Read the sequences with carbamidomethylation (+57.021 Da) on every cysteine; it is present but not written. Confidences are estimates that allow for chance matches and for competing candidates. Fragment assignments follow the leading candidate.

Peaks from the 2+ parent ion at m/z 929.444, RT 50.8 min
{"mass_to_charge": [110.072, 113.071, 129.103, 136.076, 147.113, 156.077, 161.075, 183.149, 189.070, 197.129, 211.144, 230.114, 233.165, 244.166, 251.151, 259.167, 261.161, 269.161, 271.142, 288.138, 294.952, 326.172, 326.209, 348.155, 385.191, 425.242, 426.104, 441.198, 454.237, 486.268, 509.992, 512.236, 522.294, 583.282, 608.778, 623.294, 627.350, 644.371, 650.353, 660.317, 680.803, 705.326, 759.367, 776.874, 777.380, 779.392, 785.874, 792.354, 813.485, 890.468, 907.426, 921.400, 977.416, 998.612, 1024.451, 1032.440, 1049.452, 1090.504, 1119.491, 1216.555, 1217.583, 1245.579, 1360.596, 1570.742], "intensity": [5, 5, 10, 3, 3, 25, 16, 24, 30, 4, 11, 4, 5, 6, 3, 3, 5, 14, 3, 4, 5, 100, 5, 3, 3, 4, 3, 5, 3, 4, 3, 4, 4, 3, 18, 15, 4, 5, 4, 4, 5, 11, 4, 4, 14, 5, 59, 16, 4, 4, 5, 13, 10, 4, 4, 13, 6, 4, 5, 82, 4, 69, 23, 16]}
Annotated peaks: 326.172 (int(PLD)); 1245.579 (y11); 785.874 (y14(2+)); 189.070 (b2); 156.077 (y1); 183.149 (int(PL-CO)); 1360.596 (y12); 1570.742 (y14); 792.354 (y7); 161.075 (a2); 623.294 (y11(2+)); 269.161 (y2); 1032.440 (y9-NH3); 921.400 (y8); 211.144 (int(PL)); 705.326 (y6); 1049.452 (y9); 110.072 (imm(H)); 680.803 (y12(2+)); 288.138 (b3); 776.874 (y14-H2O(2+)); 425.242 (int(VPLD)); 197.129 (int(VP)); 650.353 (int(PLDPVQ)); 522.294 (int(PLDPV)); 251.151 (y2-H2O); 385.191 (b4)
Best match: GMVPLDPVQESSSFDLH (secure, 99%)
Modifications: none
Matched intensity: 65%
Bond coverage: 11 of 16
Source protein: Zinc finger protein with KRAB and SCAN domains 1 (ZKSCAN1, P17029)
Taxon: Homo sapiens

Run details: Sample source (organism): Homo sapiens. Precursors were fragmented using HCD.